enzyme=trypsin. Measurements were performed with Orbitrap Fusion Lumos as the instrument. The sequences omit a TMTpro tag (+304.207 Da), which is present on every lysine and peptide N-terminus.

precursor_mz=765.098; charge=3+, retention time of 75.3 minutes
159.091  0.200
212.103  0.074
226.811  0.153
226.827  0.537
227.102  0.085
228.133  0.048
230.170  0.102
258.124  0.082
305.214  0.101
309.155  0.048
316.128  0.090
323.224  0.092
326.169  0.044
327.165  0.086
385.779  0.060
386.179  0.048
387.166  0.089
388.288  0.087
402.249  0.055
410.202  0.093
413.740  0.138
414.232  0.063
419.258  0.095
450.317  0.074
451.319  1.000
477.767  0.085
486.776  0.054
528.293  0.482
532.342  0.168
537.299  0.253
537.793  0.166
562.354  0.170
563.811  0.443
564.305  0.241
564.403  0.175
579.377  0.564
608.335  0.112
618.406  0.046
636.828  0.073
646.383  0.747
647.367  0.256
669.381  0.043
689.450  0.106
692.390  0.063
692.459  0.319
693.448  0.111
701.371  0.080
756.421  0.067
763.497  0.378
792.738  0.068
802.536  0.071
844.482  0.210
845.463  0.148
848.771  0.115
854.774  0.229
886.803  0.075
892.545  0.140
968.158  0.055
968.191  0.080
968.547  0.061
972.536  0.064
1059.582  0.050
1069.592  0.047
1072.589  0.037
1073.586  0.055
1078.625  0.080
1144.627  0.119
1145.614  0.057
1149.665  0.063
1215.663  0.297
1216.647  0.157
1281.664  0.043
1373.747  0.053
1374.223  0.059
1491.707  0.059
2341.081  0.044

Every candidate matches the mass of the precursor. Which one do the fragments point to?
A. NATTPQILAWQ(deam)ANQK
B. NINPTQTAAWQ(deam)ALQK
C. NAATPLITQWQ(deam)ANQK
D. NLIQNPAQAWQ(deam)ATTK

B - NINPTQTAAWQ(deam)ALQK. Series b and y, matched ions: 4 for A, 15 for B, 3 for C and 3 for D.

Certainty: very high
Fragment assignments:
451.319  y1
579.377  y2
692.459  y3
763.497  y4
892.545  y5
1078.625  y6
1149.665  y7
419.258  b1
532.342  b2
646.383  b3
844.482  b5
972.536  b6
1073.586  b7
1144.627  b8
1215.663  b9
562.354  y2-NH3
212.103  internal-NP
228.133  internal-IN
258.124  internal-AW
309.155  internal-PTQ-H2O
316.128  internal-WQ(deam)
327.165  internal-PTQ
387.166  internal-AWQ(deam)
159.091  W immonium
305.214  intact tag